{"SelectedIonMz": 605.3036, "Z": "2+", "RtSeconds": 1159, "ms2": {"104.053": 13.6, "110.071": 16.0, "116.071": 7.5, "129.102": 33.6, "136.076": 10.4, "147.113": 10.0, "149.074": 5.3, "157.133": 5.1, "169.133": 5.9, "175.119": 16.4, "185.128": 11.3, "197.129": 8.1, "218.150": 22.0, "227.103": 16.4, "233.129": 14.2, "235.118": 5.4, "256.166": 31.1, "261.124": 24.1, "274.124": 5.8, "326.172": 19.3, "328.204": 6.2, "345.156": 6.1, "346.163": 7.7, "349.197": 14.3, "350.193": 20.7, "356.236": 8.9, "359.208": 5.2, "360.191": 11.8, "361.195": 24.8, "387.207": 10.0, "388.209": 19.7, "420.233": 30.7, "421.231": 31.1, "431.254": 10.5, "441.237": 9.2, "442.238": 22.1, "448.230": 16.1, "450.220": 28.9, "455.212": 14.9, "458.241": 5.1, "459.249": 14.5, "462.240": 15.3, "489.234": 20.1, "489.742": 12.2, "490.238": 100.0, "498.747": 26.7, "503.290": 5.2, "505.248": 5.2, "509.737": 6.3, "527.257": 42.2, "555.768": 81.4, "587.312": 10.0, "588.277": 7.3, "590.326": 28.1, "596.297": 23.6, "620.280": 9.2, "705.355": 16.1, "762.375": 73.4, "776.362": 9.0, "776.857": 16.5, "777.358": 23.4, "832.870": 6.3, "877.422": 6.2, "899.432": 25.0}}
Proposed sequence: VGGPHGDSGLTGR
Estimated confidence: 99%
Molecular formula: C49H80N18O18; Calculated mass: 1208.5898 Da; Share of listed intensity explained: 52%; Bonds covered: 11 of 12; Source protein: S-adenosylmethionine synthase (metK, B2UR09); Neutral mass: 1208.593 Da; Termini: one end was not made by the enzyme; Order not shown by the fragments: G9-L10
Ion assignments: imm(H) 110.071, a2 129.102, y1 175.119, internal PH 235.118, b8-H2O++ 345.156, a5 420.233, b5 448.230, y9++ 450.220, b11++ 489.742, y10-NH3++ 490.238, y10++ 498.747, y5 503.290, b6 505.248, y11++ 527.257, y12++ 555.768, y6 590.326, precursor-H2O++ 596.297, b7 620.280, y7 705.355, y8 762.375, b10 877.422, y9 899.432

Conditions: Derived from Akkermansia muciniphila ATCC BAA-835. Experimental condition: strain: MucT (ATCC BAA-835); material: cells; medium: basal medium; treatment: vehicle control; time: 12 h. Digestion enzyme: trypsin. Instrument used: Orbitrap Exploris 480. Fragmentation used: HCD.